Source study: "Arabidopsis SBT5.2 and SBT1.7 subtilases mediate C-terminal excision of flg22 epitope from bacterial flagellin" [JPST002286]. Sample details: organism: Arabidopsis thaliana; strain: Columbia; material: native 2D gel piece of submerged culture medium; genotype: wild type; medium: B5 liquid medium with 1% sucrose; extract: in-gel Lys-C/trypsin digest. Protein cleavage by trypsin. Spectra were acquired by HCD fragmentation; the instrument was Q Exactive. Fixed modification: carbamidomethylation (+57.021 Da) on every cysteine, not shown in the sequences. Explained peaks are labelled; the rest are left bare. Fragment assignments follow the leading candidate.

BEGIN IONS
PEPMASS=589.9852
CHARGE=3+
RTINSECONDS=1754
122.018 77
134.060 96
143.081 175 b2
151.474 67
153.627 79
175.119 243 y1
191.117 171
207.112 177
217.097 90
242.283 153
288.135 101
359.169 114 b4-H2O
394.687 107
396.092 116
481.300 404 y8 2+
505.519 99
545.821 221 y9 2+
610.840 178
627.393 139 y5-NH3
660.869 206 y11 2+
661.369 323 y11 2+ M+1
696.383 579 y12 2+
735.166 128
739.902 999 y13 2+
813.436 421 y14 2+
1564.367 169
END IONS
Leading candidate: AAFSATEEGFLTLVRR
Posterior probability: 90%
PTMs: none
Molecular formula: C79H126N22O24
Backbone bonds with an ion: 7 of 15
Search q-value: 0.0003
Residues the ladder does not order: T6-E7, G9-R15